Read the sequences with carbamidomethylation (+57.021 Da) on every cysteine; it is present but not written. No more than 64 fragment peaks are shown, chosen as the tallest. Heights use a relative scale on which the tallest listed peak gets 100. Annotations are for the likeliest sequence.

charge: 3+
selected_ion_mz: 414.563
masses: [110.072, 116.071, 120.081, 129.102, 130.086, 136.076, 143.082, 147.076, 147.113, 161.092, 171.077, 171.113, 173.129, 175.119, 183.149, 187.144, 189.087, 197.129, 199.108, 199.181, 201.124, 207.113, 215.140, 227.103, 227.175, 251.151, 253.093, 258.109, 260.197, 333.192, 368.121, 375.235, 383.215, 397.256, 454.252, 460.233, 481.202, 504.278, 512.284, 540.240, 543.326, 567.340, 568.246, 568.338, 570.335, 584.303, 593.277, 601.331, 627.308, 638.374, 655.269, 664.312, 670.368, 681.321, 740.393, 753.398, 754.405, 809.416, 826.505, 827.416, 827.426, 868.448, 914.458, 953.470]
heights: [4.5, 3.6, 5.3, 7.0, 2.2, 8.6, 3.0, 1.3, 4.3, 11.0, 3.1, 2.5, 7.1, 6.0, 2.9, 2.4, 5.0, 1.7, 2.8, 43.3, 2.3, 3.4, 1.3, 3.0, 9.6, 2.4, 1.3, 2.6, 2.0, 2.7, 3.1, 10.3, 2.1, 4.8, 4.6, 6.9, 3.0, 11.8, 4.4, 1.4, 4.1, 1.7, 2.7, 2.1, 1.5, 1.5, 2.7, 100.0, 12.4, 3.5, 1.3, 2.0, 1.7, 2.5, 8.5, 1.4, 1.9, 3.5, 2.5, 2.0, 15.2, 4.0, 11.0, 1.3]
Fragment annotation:
imm. H	110.072
y1-H2O	129.102
y1-NH3	130.086
y1	147.113
a2	199.181
b2	227.175
y2	260.197
int DDH	368.121
y3	397.256
int LDDH	481.202
y4	512.284
y5	627.308
y6	740.393
y7-H2O	809.416
b8-H2O	827.416
y7	827.426
y8	914.458
Leading candidate: LITSSLDDHLK - firm
Mods: none; Molecular formula: C54H92N14O19; Monoisotopic mass: 1240.6663 Da; Backbone bonds with an ion: 9 of 10; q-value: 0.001; Protein match: Uncharacterized protein (Tb07.26A24.470, Q57X86); Position in protein: 681-691

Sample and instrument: The sample was taken from Trypanosoma brucei. Experimental condition: material: cells; time: bloodstream form. The proteins were cleaved with trypsin. Instrument: Q Exactive. Processing: isotope clusters collapsed and converted to charge 1; other peaks left as measured.